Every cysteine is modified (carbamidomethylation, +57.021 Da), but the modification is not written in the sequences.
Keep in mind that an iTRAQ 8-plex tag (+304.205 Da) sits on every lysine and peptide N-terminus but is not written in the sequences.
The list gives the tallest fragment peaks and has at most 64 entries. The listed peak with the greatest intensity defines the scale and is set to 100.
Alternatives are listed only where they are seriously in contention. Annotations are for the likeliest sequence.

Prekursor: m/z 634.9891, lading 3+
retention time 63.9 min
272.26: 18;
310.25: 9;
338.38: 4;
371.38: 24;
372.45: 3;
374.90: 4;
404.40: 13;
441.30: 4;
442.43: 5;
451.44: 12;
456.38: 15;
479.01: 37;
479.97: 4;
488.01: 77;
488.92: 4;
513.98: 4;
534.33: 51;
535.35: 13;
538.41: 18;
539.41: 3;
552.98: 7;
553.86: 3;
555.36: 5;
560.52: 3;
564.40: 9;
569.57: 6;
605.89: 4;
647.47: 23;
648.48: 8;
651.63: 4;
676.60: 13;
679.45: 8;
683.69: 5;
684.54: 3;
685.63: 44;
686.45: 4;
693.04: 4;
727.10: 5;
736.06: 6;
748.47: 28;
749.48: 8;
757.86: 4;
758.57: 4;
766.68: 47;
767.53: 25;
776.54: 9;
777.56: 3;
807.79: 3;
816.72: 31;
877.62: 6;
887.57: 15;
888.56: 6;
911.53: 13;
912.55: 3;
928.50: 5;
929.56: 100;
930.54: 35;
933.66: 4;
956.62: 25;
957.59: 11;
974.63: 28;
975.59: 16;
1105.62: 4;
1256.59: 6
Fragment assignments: 272.26 -> y2 +PR | 371.38 -> y3 +V | 534.33 -> y4 +Y | 647.47 -> y5 +L | 776.54 -> y6 +E | 877.62 -> y7 +T | 974.63 -> y8 +P | 488.01 -> y8(2+) | 569.57 -> y9(2+) +Y | 404.40 -> b1 +V | 679.45 -> b3 +CD | 929.56 -> b5 +SY | 513.98 -> b6(2+) +P | 1256.59 -> b8 +TE | 685.63 -> b9(2+) +L | 816.72 -> b11(2+) +YV | 956.62 -> y8-18 | 479.01 -> y8-18(2+) | 560.52 -> y9-18(2+) | 748.47 -> b4-18 | 911.53 -> b5-18 | 555.36 -> b7-18(2+) | 676.60 -> b9-18(2+) | 564.40 -> b2 or b7(2+) | 372.45 -> y3 isotope | 535.35 -> y4 isotope | 648.48 -> y5 isotope | 749.48 -> b4-18 isotope | 777.56 -> y6 isotope | 912.55 -> b5-18 isotope | 930.54 -> b5 isotope | 957.59 -> y8-18 isotope | 975.59 -> y8 isotope
Possible sequences:
1. VCDSYPTELYVPR - very strong
Modified residues: only the fixed ones; Theoretical neutral mass: 1901.9500 Da; Mass error: -2.4 ppm; Bond coverage: 10 of 12; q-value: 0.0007; Source protein: Myotubularin related protein 7 (Mtmr7, A0A8I6GGY0); Order not fixed by the main ion series: C2-D3, P12-R13

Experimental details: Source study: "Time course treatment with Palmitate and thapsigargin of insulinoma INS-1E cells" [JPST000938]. The biological material was derived from Rattus rattus. Sample details: material: INS-1E insulinoma cells; strain: INS-1E. Digestion: trypsin. The mass spectrometer used was LTQ Orbitrap Velos, with CID as the fragmentation method. MS2 resolution: low (0.5 m/z tolerance).